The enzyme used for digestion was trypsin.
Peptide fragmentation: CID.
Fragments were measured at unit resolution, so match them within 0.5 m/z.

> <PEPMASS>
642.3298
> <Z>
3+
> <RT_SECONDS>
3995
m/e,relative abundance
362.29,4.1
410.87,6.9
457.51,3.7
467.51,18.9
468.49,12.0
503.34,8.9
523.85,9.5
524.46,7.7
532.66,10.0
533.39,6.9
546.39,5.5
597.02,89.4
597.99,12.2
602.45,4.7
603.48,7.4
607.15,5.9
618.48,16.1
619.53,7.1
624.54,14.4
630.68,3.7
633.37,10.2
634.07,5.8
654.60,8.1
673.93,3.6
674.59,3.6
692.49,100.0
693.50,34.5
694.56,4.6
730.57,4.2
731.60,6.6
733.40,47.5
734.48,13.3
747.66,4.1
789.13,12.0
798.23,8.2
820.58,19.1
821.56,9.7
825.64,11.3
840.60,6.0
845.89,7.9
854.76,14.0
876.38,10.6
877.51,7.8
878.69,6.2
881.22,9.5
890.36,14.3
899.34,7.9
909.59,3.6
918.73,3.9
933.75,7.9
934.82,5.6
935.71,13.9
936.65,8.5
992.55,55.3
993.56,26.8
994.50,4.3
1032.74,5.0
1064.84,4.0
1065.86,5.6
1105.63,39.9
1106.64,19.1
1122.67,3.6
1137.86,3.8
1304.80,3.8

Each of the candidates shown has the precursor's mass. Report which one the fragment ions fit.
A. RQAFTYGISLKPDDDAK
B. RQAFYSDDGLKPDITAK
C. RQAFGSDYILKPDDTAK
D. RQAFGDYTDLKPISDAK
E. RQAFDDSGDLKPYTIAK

E, that is, RQAFDDSGDLKPYTIAK. How many b and y ions does each candidate match? 6 for A, 6 for B, 4 for C, 6 for D and 18 for E.

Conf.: very high
Interpreted peaks:
y8(2+): 467.51
b4: 503.34
b14(3+): 532.66
y11(2+): 597.02
b5: 618.48
b5 isotope: 619.53
y12(2+): 654.60
y6: 692.49
y6 isotope: 693.50
b6: 733.40
b6 isotope: 734.48
b13(2+): 747.66
b14-18(2+): 789.13
b14(2+): 798.23
y7: 820.58
y7 isotope: 821.56
b15(2+): 854.76
b8: 877.51
b16-18(2+): 881.22
b16(2+): 890.36
y8: 933.75
y8 isotope: 934.82
b9: 992.55
b9 isotope: 993.56
b10 or y10: 1105.63